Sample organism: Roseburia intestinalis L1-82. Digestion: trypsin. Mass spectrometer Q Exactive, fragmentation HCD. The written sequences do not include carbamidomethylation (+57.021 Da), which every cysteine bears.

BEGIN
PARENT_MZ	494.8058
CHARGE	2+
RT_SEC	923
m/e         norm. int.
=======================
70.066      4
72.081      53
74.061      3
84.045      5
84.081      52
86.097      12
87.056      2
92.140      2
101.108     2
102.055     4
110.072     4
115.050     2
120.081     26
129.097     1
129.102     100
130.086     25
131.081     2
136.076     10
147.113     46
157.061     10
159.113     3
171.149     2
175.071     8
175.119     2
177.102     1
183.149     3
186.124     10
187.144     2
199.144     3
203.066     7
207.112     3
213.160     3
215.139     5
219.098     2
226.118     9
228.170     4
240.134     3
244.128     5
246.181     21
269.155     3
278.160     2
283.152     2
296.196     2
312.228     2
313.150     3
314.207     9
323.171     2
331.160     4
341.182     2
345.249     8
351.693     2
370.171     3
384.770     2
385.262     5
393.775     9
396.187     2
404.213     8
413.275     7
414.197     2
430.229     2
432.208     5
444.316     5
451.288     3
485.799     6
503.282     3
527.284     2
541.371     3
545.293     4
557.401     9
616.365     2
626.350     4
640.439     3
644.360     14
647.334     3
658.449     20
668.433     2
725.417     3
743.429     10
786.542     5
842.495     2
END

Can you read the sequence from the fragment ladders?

The neutral mass calculated from the precursor m/z 494.8058 and charge 2+ is 987.597 Da.

y ions: C-terminus first, starting mass water plus a proton (19.018):
y1 147.113: +128.095 = K
y2 246.181: +99.068 = V
y3 345.249: +99.068 = V
y4 444.316: +99.067 = V
y5 557.401: +113.085 = L/I
y6 658.449: +101.048 = T
y7 786.542: +128.093 = K
From the final y ion to the whole peptide (MH+): 202.06 = a gap, perhaps A + M, or D + S

Start at 1.007 (a proton) and follow the b series from the N-terminus:
b2 203.066: +202.059 = a gap, perhaps A + M, or D + S
b3 331.160: +128.094 = K
b4 432.208: +101.048 = T
b5 545.293: +113.085 = L/I
b6 644.360: +99.067 = V
b7 743.429: +99.069 = V
b8 842.495: +99.066 = V
Last b ion to MH+ minus water: 128.10 = K

Together the steps give {202.059}KTLVVVK, with each open stretch written as its mass. L stands for leucine or isoleucine, which have the same mass.

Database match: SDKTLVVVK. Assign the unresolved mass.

Gap 202.059 -> SD (202.059)
Calculated mass 987.596 Da; observed 987.597 Da.

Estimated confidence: 99%
Fragment assignments: {"129.10": "y1-H2O", "72.08": "immonium V", "84.08": "immonium K-NH3", "147.11": "y1", "130.09": "y1-NH3", "246.18": "y2", "658.45": "y6", "644.36": "b6", "86.10": "immonium L/I", "743.43": "b7", "393.78": "y7++", "314.21": "int TLV", "557.40": "y5", "345.25": "y3", "404.21": "a4", "175.07": "a2", "413.28": "int TLVV", "203.07": "b2", "485.80": "parent-H2O++", "215.14": "int TL", "385.26": "y7-NH3++", "444.32": "y4", "432.21": "b4", "244.13": "int DK", "786.54": "y7", "331.16": "b3", "228.17": "y2-H2O", "626.35": "b6-H2O", "545.29": "b5", "725.42": "b7-H2O", "199.14": "int VV", "451.29": "y8++", "640.44": "y6-H2O", "213.16": "int LV", "74.06": "immonium T", "313.15": "b3-H2O", "414.20": "b4-H2O", "171.15": "int VV-CO", "616.37": "a6", "187.14": "int TL-CO", "101.11": "immonium K", "312.23": "int LVV", "842.50": "b8", "527.28": "b5-H2O", "384.77": "y7-H2O++", "296.20": "int TLV-H2O"}